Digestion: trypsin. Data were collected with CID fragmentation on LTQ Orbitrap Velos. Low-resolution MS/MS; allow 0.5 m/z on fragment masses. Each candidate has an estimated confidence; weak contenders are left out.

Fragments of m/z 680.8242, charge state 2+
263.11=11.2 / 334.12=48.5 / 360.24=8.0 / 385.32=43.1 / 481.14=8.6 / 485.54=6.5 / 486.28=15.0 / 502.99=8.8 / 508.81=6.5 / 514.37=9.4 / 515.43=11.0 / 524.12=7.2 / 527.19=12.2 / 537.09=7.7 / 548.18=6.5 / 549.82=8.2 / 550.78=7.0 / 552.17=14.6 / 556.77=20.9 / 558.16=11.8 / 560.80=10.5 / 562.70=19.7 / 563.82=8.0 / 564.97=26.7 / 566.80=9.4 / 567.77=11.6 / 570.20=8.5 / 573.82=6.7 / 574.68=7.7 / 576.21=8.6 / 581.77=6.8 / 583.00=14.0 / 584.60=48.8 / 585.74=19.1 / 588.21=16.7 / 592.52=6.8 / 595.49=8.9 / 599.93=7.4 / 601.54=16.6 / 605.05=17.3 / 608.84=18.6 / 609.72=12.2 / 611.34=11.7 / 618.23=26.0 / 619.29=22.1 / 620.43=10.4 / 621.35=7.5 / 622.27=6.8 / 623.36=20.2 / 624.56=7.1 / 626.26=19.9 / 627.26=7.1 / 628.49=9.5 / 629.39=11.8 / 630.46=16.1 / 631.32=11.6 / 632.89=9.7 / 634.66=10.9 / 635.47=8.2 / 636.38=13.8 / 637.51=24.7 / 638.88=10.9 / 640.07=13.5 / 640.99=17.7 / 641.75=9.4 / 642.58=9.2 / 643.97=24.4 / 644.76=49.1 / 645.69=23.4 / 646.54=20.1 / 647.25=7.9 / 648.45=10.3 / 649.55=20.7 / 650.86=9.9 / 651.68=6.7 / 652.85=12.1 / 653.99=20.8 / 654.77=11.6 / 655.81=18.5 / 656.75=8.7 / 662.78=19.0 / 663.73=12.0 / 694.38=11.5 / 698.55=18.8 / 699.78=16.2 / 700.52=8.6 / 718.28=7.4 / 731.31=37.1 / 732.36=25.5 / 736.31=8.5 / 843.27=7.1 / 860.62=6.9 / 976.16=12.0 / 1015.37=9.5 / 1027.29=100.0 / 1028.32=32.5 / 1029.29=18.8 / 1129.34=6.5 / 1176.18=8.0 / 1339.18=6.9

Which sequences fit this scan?
M[Oxidation]DAPAQSSATPLR [confident, 98%]

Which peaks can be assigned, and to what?
263.11 = b2, 334.12 = b3, 385.32 = y3, 486.28 = y4, 514.37 = y10²⁺, 549.82 = y11²⁺, 731.31 = y7, 1027.29 = y10, 1028.32 = y10+i

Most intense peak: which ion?
The ion y10 gives the peak at m/z 1027.29; it corresponds to the last 10 residues (PAQSSATPLR), charge 1+.

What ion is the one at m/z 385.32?
The peak at m/z 385.32 is y3: the last 3 residues (PLR), charge 1+.